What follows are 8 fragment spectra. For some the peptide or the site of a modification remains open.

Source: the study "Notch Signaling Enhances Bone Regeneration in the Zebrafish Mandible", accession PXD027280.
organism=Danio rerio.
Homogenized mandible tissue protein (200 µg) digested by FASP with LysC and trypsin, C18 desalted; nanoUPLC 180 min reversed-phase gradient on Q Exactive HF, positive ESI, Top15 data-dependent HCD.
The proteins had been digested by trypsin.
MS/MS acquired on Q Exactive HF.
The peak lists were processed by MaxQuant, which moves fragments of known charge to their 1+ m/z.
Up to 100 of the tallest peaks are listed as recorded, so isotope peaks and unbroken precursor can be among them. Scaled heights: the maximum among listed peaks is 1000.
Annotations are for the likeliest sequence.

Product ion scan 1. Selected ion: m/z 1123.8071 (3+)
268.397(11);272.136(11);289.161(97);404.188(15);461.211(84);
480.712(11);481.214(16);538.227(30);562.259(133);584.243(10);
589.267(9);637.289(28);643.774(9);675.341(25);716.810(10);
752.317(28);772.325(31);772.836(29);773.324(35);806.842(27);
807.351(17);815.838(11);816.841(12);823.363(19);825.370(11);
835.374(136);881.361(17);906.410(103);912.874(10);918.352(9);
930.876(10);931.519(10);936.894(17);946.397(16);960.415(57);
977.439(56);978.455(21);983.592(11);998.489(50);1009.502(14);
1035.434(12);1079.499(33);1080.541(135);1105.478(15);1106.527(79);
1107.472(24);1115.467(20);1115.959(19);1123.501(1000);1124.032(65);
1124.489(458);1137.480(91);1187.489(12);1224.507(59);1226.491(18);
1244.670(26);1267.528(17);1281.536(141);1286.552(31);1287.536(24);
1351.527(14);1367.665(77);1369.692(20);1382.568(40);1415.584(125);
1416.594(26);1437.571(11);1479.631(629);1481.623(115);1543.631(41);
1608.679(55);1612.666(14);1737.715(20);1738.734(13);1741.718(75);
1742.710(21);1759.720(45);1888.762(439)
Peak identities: y2 at 289.161 | y3 at 404.188 | y4 at 461.211 | y5 at 562.259 | y6 at 675.341 | y7 at 835.374 | y8 at 906.410 | y9 at 977.439 | y10 at 1137.480 | y11 at 1224.507 | y12 at 1281.536 | y13 at 1382.568 | y14 at 1479.631 | y15 at 1608.679 | y16 at 1737.715 | y17++ at 912.874 | b5 at 538.227 | b6 at 637.289 | b7 at 752.317 | b8 at 823.363 | b9 at 960.415 | b9++ at 480.712 | b11 at 1286.552 | b11++ at 643.774 | b12 at 1415.584 | b13 at 1543.631 | b13++ at 772.325 | b14++ at 815.838 | b15 at 1759.720 | b16 at 1888.762 | y2-NH3 at 272.136 | b10-H2O at 1105.478 | b14-H2O at 1612.666 | b14-H2O++ at 806.842 | b15-H2O at 1741.718 | b18-NH3++ at 1035.434 | b9++ iso1 at 481.214 | b14-H2O++ iso1 at 807.351 | b12 iso1 at 1416.594 | b15-H2O iso1 at 1742.710
Sequences that fit:
1) AEEAHVDAHYYEQSEEPTGSC(cam)AAC(cam)ITGDNR at M+2 | 0.99

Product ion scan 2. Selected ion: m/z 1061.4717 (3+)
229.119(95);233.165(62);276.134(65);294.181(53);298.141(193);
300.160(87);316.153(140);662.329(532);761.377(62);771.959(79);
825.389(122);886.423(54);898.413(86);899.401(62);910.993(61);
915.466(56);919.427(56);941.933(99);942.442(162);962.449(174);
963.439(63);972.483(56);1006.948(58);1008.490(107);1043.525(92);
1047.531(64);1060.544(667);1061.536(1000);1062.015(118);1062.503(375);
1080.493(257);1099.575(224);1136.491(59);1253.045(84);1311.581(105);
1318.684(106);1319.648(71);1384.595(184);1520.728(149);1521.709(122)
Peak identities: y5 at 662.329 | y6 at 825.389 | y7 at 962.449 | y12 at 1520.728 | y15++ at 898.413 | y16++ at 941.933 | y20++ at 1253.045 | b3 at 316.153 | b3-H2O at 298.141 | internal EV at 229.119 | y16++ iso1 at 942.442
Sequences that fit:
1) VSEVFDC(cam)WFESGSMPYAQVHYPFENR at M+1 | 0.90

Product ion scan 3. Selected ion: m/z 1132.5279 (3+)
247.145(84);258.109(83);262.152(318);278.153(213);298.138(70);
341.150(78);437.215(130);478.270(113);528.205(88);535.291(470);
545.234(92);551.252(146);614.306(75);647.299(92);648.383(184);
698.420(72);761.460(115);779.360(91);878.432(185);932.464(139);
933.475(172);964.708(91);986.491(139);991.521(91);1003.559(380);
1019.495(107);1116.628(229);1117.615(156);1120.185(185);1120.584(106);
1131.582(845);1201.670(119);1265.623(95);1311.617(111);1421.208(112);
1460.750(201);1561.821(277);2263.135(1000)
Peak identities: y2 at 278.153 | y4 at 478.270 | y5 at 535.291 | y7 at 761.460 | y9 at 1003.559 | y14 at 1561.821 | b5 at 545.234 | b5-NH3 at 528.205
Sequences that fit:
1) GPENFPEQEGC(cam)LC(cam)TDVTSEQLNQLLGSIMK at M+1 | 0.90

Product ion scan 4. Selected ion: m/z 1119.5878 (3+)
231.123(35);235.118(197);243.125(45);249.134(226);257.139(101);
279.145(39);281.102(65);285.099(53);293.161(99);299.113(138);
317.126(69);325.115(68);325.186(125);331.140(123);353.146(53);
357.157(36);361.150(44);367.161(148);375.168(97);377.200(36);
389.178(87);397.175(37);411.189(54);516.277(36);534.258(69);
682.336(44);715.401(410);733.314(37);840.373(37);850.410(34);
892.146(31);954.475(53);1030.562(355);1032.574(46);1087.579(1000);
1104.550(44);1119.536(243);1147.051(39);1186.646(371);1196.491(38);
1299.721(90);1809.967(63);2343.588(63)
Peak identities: y3 at 377.200 | y6 at 715.401 | y9 at 1030.562 | y10 at 1087.579 | y11 at 1186.646 | y12 at 1299.721 | y16 at 1809.967 | b10 at 1104.550 | b7-NH3 at 682.336 | internal PLN at 325.186
Sequences that fit:
1) QSLDGVVEYLLNNTPLNWLVGPFAPQITEK at M+1 | 0.45
2) QSLDGVVEYLLN(deam)NTPLNWLVGPFAPQITEK | 0.20
3) QSLDGVVEYLLNN(deam)TPLNWLVGPFAPQITEK | 0.20
4) anything else | 0.15

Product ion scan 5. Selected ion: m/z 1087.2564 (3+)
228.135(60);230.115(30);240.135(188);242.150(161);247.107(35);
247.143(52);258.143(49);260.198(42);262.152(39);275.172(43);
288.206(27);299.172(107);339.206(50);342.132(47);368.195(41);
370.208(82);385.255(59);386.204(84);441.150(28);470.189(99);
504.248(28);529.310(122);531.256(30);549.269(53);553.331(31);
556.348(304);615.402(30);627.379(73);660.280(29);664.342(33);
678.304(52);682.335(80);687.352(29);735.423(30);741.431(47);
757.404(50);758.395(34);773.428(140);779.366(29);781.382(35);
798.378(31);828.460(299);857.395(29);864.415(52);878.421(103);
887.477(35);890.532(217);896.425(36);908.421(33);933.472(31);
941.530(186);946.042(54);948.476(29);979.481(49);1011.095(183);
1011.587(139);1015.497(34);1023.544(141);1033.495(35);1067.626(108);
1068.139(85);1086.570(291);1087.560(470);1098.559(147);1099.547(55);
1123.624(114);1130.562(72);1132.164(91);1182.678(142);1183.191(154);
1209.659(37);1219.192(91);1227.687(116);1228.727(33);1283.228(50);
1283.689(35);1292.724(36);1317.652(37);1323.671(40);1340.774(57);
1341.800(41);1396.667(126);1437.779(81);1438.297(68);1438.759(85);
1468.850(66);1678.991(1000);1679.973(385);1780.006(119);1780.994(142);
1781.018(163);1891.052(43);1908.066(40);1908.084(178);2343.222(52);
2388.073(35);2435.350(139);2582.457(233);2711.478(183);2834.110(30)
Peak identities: y2 at 260.198 | y5 at 556.348 | y6 at 627.379 | y7 at 741.431 | y8 at 828.460 | y9 at 941.530 | y11 at 1227.687 | y12 at 1340.774 | y13 at 1468.850 | y15 at 1678.991 | y16 at 1780.006 | y16++ at 890.532 | y17 at 1908.084 | y18++ at 1011.095 | y19++ at 1067.626 | y20++ at 1132.164 | y21++ at 1182.678 | y22 at 2435.350 | y23 at 2582.457 | y24 at 2711.478 | y25++ at 1437.779 | b3 at 258.143 | b4 at 386.204 | b5 at 549.269 | b6 at 678.304 | b8 at 896.425 | y17-NH3 at 1891.052 | y17-NH3++ at 946.042 | y20-NH3++ at 1123.624 | y23-NH3++ at 1283.228 | b3-H2O at 240.135 | b4-H2O at 368.195 | b5-H2O at 531.256 | b8-H2O at 878.421 | internal QT at 230.115 | internal LQ at 242.150 | internal PIQLT at 553.331 | y16 iso1 at 1780.994 | y16 iso1 at 1781.018
Sequences that fit:
1) GSLQYEFATEILQTPIQLTK(cam)ISNAPAQIK | 0.75
2) anything else | 0.25

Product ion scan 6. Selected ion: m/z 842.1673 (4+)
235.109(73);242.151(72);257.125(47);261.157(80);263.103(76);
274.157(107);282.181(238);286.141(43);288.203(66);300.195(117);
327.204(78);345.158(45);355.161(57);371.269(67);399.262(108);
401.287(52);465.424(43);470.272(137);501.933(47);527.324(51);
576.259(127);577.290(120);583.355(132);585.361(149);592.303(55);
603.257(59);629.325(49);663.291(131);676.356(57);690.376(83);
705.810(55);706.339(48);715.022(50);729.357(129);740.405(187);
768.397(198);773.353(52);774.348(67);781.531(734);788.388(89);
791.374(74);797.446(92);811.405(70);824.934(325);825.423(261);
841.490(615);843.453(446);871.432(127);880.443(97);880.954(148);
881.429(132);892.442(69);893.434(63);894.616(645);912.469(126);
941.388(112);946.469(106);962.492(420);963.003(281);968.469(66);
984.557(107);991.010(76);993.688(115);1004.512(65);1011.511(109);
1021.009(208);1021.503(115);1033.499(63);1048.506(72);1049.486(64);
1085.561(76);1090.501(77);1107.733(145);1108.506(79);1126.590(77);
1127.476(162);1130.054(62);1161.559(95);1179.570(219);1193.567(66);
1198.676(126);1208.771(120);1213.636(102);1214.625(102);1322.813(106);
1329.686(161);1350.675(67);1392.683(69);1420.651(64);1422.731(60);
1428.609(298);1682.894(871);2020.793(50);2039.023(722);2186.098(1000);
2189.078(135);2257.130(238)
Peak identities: y4 at 470.272 | y5 at 583.355 | y7 at 797.446 | y8 at 912.469 | y10 at 1126.590 | y11 at 1213.636 | y12 at 1350.675 | y14++ at 768.397 | y15++ at 824.934 | y17++ at 962.492 | y18 at 2039.023 | y19 at 2186.098 | y19+++ at 729.357 | y20 at 2257.130 | b3 at 300.195 | b4 at 399.262 | b5 at 527.324 | b6 at 690.376 | b8 at 892.442 | b10 at 1108.506 | b11 at 1179.570 | y16-NH3++ at 880.443 | y18-NH3++ at 1011.511 | b3-H2O at 282.181 | b10-H2O at 1090.501 | b11-H2O at 1161.559 | internal VVQ at 327.204
Sequences that fit:
1) ISVVQYSDDTAFDFQLNAHSTLDDVISHVK at M+1 | 0.99

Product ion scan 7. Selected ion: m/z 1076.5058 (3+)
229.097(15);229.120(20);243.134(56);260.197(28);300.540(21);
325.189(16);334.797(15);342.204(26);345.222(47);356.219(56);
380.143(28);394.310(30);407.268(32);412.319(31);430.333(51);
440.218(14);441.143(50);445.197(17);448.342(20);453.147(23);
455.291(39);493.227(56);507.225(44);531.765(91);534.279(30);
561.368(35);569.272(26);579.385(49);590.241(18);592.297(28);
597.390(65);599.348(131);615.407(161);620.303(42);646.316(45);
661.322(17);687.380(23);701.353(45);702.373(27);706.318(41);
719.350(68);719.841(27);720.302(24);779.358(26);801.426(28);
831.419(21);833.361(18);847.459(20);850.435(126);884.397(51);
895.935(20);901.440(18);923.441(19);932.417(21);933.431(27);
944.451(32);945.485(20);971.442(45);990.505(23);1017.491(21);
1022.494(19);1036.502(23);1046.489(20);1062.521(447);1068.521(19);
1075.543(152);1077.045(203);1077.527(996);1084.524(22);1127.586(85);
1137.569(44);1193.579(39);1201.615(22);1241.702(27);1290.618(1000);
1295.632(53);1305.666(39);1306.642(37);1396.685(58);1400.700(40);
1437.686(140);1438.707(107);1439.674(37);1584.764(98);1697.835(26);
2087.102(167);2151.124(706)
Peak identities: y3 at 345.222 | y6 at 687.380 | y7 at 850.435 | y9 at 1062.521 | y9++ at 531.765 | y10 at 1193.579 | y11 at 1290.618 | y12 at 1437.686 | y12++ at 719.350 | b4 at 493.227 | b5 at 592.297 | b8 at 971.442 | b9 at 1084.524 | internal SYE at 380.143 | internal EVTD at 445.197
Sequences that fit:
1) LSYEVTDYISGGGFSNVFPMPDYQVDAVR at M+1 | 0.80
2) LSYEVTDYISGGGFSN(deam)VFPMPDYQVDAVR | 0.05

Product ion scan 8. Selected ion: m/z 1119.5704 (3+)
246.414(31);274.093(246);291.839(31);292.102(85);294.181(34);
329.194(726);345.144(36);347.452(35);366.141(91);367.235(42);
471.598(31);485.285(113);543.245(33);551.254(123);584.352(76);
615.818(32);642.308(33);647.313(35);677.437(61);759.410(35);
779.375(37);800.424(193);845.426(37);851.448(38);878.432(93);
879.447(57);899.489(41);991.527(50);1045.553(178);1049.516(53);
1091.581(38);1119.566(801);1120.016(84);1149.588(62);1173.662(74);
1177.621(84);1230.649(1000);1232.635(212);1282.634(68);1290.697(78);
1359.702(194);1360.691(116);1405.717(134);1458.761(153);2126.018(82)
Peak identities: y3 at 329.194 | y5 at 485.285 | y6 at 584.352 | y8 at 800.424 | y9 at 899.489 | y12 at 1230.649 | y12++ at 615.818 | y13 at 1359.702 | y14 at 1458.761 | b6 at 677.437 | b12 at 1177.621 | b13 at 1290.697 | b14 at 1405.717
Sequences that fit:
1) VLHTLLGAGEDALDFSQEVEPSFVSEVGVPGR at M+2 | 0.85
2) anything else | 0.15